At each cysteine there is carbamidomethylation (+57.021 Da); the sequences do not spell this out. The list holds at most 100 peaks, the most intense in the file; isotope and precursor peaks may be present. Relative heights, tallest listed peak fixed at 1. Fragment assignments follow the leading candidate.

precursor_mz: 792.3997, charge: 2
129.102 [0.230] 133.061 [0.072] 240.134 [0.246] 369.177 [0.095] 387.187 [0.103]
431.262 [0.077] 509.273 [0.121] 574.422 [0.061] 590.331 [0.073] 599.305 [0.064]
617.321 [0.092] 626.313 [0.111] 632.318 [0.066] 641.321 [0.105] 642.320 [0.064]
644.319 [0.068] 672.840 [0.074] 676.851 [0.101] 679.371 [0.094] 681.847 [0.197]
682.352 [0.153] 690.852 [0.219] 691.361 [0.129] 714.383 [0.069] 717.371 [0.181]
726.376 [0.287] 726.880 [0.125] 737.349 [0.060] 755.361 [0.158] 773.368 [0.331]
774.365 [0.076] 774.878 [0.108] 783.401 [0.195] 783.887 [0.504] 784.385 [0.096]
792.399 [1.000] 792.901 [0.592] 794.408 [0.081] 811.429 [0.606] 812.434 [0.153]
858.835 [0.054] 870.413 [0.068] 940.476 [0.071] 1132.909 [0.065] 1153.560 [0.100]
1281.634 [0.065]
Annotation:
133.061 → y1 +N
431.262 → y4 +KVA
617.321 → y6 +GE
714.383 → y7 +P
811.429 → y8 +P
940.476 → y9 +E
599.305 → y11++ +KE
387.187 → b3 +EKE
644.319 → b5 +KE
773.368 → b6 +E
870.413 → b7 +P
1281.634 → b11
641.321 → b11++
690.852 → b12++ +V
726.376 → b13++ +A
794.408 → y8-NH3
240.134 → b2-H2O
369.177 → b3-H2O
626.313 → b5-H2O
755.361 → b6-H2O
632.318 → b11-H2O++
681.847 → b12-H2O++
717.371 → b13-H2O++
783.401 → p-H2O++
783.887 → p-NH3++
792.399 → p++
509.273 → internal-PPGEK
682.352 → b12-H2O++ isotope
726.880 → b13++ isotope
774.365 → b6 isotope
784.385 → p-NH3++ isotope
792.901 → p++ isotope
812.434 → y8 isotope
Sequence: EKEKEEPPGEKVAN [99%]
Formula: C67H110N18O26
Precursor error: +0.6 ppm
Cleavages seen: 9 of 13
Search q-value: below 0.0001
Protein match: Mitochondrial inner membrane m-AAA protease component AFG3L2 (AFG3L2, Q9Y4W6)
Position in protein: 784-797
Taxon: Homo sapiens
Residues the ladder does not order: E1-E3, K4-E5, G9-E10

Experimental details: Species in the dataset: Homo sapiens and Mus musculus. The proteins were cleaved with trypsin. Note that the instrument was Q Exactive.